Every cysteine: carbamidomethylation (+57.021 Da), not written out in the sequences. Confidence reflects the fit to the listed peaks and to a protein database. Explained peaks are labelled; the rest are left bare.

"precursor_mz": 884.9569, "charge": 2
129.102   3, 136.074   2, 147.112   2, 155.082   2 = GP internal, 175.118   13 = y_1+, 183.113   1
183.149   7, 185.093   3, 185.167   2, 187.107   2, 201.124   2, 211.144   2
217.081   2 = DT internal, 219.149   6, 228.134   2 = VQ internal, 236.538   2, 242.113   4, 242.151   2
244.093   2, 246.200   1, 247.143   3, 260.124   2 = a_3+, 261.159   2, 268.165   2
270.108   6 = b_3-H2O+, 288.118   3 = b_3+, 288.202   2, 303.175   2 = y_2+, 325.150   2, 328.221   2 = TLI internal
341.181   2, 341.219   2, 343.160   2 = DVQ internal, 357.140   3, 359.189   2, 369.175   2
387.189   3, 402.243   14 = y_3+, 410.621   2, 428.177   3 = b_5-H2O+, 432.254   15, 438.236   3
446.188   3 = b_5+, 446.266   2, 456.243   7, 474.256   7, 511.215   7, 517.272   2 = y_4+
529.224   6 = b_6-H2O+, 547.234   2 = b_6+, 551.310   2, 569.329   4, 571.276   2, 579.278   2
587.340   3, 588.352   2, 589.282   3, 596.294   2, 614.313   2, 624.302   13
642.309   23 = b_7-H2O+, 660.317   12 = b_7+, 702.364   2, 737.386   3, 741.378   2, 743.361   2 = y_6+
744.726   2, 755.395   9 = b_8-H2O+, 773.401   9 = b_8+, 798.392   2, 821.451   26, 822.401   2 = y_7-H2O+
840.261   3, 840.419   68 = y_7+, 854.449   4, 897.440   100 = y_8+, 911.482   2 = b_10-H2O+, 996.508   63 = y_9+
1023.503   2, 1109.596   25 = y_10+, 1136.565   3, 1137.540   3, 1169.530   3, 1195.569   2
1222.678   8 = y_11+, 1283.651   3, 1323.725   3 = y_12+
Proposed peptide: ADTGTTLIVGPPEDVQR
Confidence in the match: very strong, 99%
Lower-ranked matches: none found
Formula: C75H125N21O28 | Calculated monoisotopic mass: 1767.9003 Da | Intensity explained: 66% | Cleavages seen: 12 of 16 | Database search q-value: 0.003 | Neutral mass: 1767.899 Da | Specificity: one end was not made by the enzyme

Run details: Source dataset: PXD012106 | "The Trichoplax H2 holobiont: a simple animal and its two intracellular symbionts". Sample organism: Trichoplax sp. H2. Sample details: material: whole animals. enzyme=trypsin. The fragmentation method was HCD, and the measurements were made on Q Exactive.